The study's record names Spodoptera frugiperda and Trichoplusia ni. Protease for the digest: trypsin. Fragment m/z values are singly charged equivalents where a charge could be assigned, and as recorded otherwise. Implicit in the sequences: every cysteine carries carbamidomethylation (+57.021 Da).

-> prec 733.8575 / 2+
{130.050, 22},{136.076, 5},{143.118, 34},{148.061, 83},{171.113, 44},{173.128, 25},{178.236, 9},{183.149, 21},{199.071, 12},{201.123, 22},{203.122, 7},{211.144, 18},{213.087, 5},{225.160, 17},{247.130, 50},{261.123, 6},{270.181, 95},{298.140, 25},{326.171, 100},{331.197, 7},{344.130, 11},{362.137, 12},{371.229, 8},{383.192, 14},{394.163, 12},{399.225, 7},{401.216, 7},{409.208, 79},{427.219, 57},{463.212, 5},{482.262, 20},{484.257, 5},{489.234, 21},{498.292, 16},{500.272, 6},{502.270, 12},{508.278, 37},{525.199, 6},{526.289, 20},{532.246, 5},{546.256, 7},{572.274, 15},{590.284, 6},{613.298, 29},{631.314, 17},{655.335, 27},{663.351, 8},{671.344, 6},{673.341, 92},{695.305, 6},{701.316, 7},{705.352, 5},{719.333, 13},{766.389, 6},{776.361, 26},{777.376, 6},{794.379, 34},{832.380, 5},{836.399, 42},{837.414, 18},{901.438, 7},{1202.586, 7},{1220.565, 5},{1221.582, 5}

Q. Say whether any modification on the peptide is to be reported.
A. No.

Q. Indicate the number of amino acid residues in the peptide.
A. Peptide length = 13 residues.

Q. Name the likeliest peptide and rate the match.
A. GLVMTEYPLDTVE [very high, 99%]

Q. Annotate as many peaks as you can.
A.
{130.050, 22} [y1-H2O],{136.076, 5} [immonium Y],{143.118, 34} [a2],{148.061, 83} [y1],{171.113, 44} [b2],{173.128, 25} [int. TV-CO],{178.236, 9} [unknown],{183.149, 21} [int. PL-CO],{199.071, 12} [unknown],{201.123, 22} [int. TV],{203.122, 7} [unknown],{211.144, 18} [int. PL],{213.087, 5} [unknown],{225.160, 17} [unknown],{247.130, 50} [y2],{261.123, 6} [int. YP],{270.181, 95} [b3],{298.140, 25} [unknown],{326.171, 100} [int. PLD],{331.197, 7} [unknown],{344.130, 11} [int. MTE-H2O],{362.137, 12} [int. MTE],{371.229, 8} [unknown],{383.192, 14} [unknown],{394.163, 12} [int. TEY],{399.225, 7} [unknown],{401.216, 7} [b4],{409.208, 79} [unknown],{427.219, 57} [int. PLDT],{463.212, 5} [unknown],{482.262, 20} [unknown],{484.257, 5} [b5-H2O],{489.234, 21} [int. YPLD],{498.292, 16} [unknown],{500.272, 6} [unknown],{502.270, 12} [b5],{508.278, 37} [unknown],{525.199, 6} [int. MTEY],{526.289, 20} [int. PLDTV],{532.246, 5} [unknown],{546.256, 7} [unknown],{572.274, 15} [unknown],{590.284, 6} [unknown],{613.298, 29} [b6-H2O],{631.314, 17} [b6],{655.335, 27} [y6-H2O],{663.351, 8} [unknown],{671.344, 6} [unknown],{673.341, 92} [y6],{695.305, 6} [unknown],{701.316, 7} [unknown],{705.352, 5} [unknown],{719.333, 13} [unknown],{766.389, 6} [unknown],{776.361, 26} [b7-H2O],{777.376, 6} [unknown],{794.379, 34} [b7],{832.380, 5} [unknown],{836.399, 42} [y7],{837.414, 18} [unknown],{901.438, 7} [unknown],{1202.586, 7} [b11-H2O],{1220.565, 5} [unknown],{1221.582, 5} [unknown]

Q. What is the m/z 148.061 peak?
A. m/z 148.061 corresponds to y1, i.e. the last residue (E), charge 1+.

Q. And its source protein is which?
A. Bifunctional lysine-specific demethylase and histidyl-hydroxylase (LOC113505739, A0A7E5WU31, Trichoplusia ni), residues 571 to 583.